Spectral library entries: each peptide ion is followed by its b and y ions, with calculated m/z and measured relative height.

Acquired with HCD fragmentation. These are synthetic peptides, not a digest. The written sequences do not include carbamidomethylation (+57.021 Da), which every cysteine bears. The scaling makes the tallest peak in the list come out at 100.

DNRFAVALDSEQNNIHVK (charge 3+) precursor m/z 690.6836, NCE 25
147.113 44 y1
246.181 39 y2
352.180 7 b6^2
362.709 3 y6^2
383.240 56 y3
386.178 5 b3
387.698 27 b7^2
426.738 21 y7^2
444.240 24 b8^2
491.259 11 y8^2
496.324 15 y4
501.754 27 b9^2
533.247 6 b4
534.775 61 y9^2
545.270 18 b10^2
592.289 27 y10^2
604.284 24 b5
609.791 7 b11^2
610.367 21 y5
648.831 20 y11^2
673.820 9 b12^2
684.349 27 y12^2
703.352 84 b6
724.410 62 y6
730.842 7 b13^2
733.884 4 y13^2
774.389 100 b7
787.863 13 b14^2
844.405 16 b15^2
852.469 52 y7
887.473 51 b8
912.935 41 b16^2
962.469 34 b17^2
981.511 18 y8
1002.500 40 b9
1068.543 24 y9
1089.532 12 b10
1183.570 28 y10
1218.575 12 b11
1296.654 4 y11

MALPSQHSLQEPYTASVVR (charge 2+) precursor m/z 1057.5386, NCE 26
175.119 7 y1
203.085 5 b2
316.169 3 b3
460.288 3 y4
531.325 2 y5
628.312 3 b6
743.886 5 y13^2
765.371 12 b7
852.403 8 b8
892.489 32 y8
899.958 100 y16^2
956.500 24 y17^2
965.487 11 b9
1021.531 12 y9
1093.546 9 b10
1149.590 10 y10
1222.589 14 b11
1262.674 8 y11
1349.706 18 y12
1486.765 8 y13

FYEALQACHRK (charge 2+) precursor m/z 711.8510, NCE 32
147.113 2 y1
303.214 12 y2
311.139 62 b2
400.203 7 y6^2
440.182 47 b3
440.273 13 y3
456.745 11 y7^2
492.264 27 y8^2
511.219 36 b4
556.785 45 y9^2
600.303 30 y4
624.303 9 b5
638.317 38 y10^2
671.341 78 y5
799.399 100 y6
823.398 2 b7
912.483 62 y7
983.520 60 y8
1112.563 70 y9
1120.488 2 b9
1275.626 5 y10

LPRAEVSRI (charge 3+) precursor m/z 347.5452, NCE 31
132.102 2 y1
288.203 1 y2
367.245 1 b3
375.235 8 y3
415.746 6 y7^2
455.267 4 b8^2
464.272 100 y8^2
474.303 7 y4
567.325 2 b5
603.346 3 y5
674.383 13 y6

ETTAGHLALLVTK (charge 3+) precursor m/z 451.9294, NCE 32
147.113 46 y1
174.118 1 y3^2
230.660 3 y4^2
231.098 6 b2
248.160 100 y2
287.202 1 y5^2
347.229 47 y3
447.792 60 y8^2
460.313 34 y4
476.303 75 y9^2
511.821 85 y10^2
562.345 50 y11^2
573.397 31 y5
597.263 1 b6
612.869 5 y12^2
644.434 67 y6
757.518 54 y7
894.577 3 y8
951.599 6 y9
1007.552 1 b10
1022.636 1 y10

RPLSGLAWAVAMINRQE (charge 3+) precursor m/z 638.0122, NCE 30
148.060 31 y1
441.253 50 b8^2
476.772 71 b9^2
526.306 32 b10^2
546.263 52 y4
624.383 13 b6
659.347 67 y5
695.420 77 b7
790.388 81 y6
818.959 14 b15^2
861.425 100 y7
881.499 41 b8
952.536 94 b9
960.493 44 y8
1051.605 13 b10
1122.642 22 b11

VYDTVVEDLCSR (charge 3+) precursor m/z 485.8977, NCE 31
175.119 25 y1
262.151 30 y2
263.139 18 b2
268.136 11 y4^2
378.166 6 b3
422.182 100 y3
439.705 4 y7^2
535.266 61 y4
578.282 16 b5
650.293 98 y5
677.350 7 b6
779.335 93 y6
878.404 22 y7

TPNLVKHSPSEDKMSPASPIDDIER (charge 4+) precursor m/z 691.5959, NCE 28
175.119 4 y1
199.108 8 b2
304.162 2 y2
313.151 2 b3
327.203 1 b6^2
380.695 1 y6^2
395.732 2 b7^2
417.246 10 y3
426.235 6 b4
429.222 100 y7^2
439.248 19 b8^2
472.738 21 y8^2
487.775 2 b9^2
522.264 1 b14^3
525.303 4 b5
531.291 1 b10^2
532.273 12 y4
551.275 3 b15^3
556.783 12 y10^2
583.626 3 b16^3
595.812 1 b11^2
600.299 3 y11^2
607.305 12 b17^3
629.632 9 y17^3
636.316 30 b18^3
647.299 51 y5
658.642 3 y18^3
668.667 19 b19^3
704.328 4 y19^3
706.361 5 b20^3
717.373 4 b13^2
729.867 1 y13^2
744.704 3 b21^3
747.027 2 y20^3
760.384 20 y6
780.050 5 y21^3
782.893 4 b14^2
783.046 2 b22^3
787.380 1 y14^2
817.744 2 y22^3
826.409 11 b15^2
851.901 2 y15^2
855.759 9 y23^3
857.436 48 y7
877.489 6 b8
888.110 2 y24^3
895.417 3 y16^2
910.454 10 b17^2
943.944 12 y17^2
944.468 23 y8
953.970 27 b18^2
987.460 3 y18^2
1015.505 3 y9
1055.989 1 y19^2
1112.558 5 y10
1199.590 2 y11
1305.643 1 b12

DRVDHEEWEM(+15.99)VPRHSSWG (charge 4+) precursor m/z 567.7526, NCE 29
262.119 57 y2
312.148 64 b5^2
376.670 47 b6^2
413.701 6 y7^2
441.191 68 b7^2
486.231 35 b4
534.231 22 b8^2
549.240 61 y13^3
565.923 6 b13^3
573.242 7 y5
598.752 59 b9^2
601.275 7 y10^2
611.609 36 b14^3
623.290 35 b5
640.620 48 b15^3
669.631 100 b16^3
672.270 47 b10^2
694.314 15 y11^2
721.804 16 b11^2
752.332 9 b6
758.836 8 y12^2
826.395 27 y7
881.375 15 b7

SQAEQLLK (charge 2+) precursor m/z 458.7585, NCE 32
147.113 23 y1
216.098 47 b2
260.197 27 y2
287.135 6 b3
373.281 11 y3
501.340 12 y4
544.236 1 b5
630.382 15 y5
701.419 100 y6
829.478 1 y7